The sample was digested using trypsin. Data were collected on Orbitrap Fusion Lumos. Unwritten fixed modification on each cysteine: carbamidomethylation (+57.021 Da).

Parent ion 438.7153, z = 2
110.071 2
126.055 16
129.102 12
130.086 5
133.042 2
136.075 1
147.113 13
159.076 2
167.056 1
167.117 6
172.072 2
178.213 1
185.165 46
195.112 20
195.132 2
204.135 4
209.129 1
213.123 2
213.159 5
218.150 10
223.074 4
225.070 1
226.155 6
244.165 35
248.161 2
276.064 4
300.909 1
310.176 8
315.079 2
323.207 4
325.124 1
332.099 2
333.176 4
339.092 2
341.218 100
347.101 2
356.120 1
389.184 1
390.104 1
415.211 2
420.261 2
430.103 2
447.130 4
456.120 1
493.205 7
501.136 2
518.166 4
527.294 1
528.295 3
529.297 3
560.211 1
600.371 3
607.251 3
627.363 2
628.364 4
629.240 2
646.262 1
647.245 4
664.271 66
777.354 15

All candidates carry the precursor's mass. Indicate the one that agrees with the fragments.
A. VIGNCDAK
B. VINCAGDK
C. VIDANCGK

VIGNCDAK, option A. A count of matched b and y ions gives 9 for A, 5 for B and 6 for C.

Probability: 99%
Peak assignments: 147.113 [y1], 218.150 [y2], 333.176 [y3], 493.205 [y4], 607.251 [y5], 664.271 [y6], 777.354 [y7], 389.184 [y7²⁺], 213.159 [b2], 129.102 [y1-H2O], 130.086 [y1-NH3], 646.262 [y6-H2O], 647.245 [y6-NH3], 185.165 [a2], 347.101 [internal CDA], 390.104 [internal NCD], 447.130 [internal GNCD], 133.042 [imm(C(cam))]